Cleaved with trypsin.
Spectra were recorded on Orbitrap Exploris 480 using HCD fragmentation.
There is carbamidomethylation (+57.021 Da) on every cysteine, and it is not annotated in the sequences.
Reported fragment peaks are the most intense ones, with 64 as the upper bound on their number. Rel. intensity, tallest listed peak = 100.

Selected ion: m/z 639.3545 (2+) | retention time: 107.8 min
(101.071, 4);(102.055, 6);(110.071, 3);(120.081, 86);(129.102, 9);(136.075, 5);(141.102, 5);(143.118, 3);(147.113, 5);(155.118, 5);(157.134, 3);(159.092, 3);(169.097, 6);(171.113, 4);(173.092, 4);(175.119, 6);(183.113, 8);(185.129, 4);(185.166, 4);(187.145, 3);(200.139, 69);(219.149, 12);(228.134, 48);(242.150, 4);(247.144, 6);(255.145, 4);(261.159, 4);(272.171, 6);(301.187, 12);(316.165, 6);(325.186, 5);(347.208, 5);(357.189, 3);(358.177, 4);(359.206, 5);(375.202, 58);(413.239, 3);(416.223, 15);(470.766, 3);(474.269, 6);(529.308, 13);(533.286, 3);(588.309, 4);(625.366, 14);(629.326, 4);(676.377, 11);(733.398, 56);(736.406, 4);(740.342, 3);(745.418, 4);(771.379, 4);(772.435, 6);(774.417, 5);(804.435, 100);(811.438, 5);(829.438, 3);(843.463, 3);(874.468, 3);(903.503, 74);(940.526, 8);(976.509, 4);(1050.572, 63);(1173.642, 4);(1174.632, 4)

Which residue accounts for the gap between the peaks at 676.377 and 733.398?
Subtraction gives 57.021, which matches the residue mass of glycine (G) (57.021).

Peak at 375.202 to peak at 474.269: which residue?
The gap amounts to 99.067; the matching residue is valine (V) at residue mass 99.068.

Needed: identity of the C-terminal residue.
Arginine, i.e. R.

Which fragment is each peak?
175.12 → y1
272.17 → y2
359.21 → y3
416.22 → y4
529.31 → y5
676.38 → y6
733.40 → y7
804.44 → y8
903.50 → y9
1050.57 → y10
228.13 → b2
375.20 → b3
474.27 → b4
255.15 → y2-NH3
357.19 → b3-H2O
358.18 → b3-NH3
200.14 → a2
347.21 → a3
143.12 → internal-VA-CO
171.11 → internal-VA
219.15 → internal-FV-CO
247.14 → internal-FV
261.16 → internal-LF
120.08 → imm. F

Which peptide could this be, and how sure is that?
NLFVAGFIGSPR [90%]; alternatively NLFVAGFLGSPR [10%]
Mass alone cannot separate the I and L versions.

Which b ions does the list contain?
b2, b3 and b4.

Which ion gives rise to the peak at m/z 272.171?
The peak at m/z 272.171 belongs to y2, i.e. the last 2 residues (PR), charge 1+.